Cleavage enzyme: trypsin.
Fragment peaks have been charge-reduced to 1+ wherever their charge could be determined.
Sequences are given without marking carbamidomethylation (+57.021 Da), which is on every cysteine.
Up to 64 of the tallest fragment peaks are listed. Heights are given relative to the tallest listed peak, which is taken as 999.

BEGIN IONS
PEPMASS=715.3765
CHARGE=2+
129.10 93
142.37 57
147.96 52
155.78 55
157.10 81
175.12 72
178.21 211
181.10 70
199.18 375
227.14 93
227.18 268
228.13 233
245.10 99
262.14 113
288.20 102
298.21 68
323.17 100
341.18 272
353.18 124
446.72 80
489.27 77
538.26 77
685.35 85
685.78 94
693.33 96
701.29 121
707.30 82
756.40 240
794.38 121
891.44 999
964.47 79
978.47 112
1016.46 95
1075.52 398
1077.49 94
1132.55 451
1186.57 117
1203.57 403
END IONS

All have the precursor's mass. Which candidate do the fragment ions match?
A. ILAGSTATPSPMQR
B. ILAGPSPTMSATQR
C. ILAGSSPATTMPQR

Chosen: B (ILAGPSPTMSATQR). Looking at matched b and y ions, we get 7 for A, 11 for B and 7 for C.

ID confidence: near certain
Peaks accounted for: 175.12 is y1; 693.33 is y6; 794.38 is y7; 891.44 is y8; 978.47 is y9; 1075.52 is y10; 538.26 is y10(2+); 1132.55 is y11; 1203.57 is y12; 227.18 is b2; 298.21 is b3; 199.18 is a2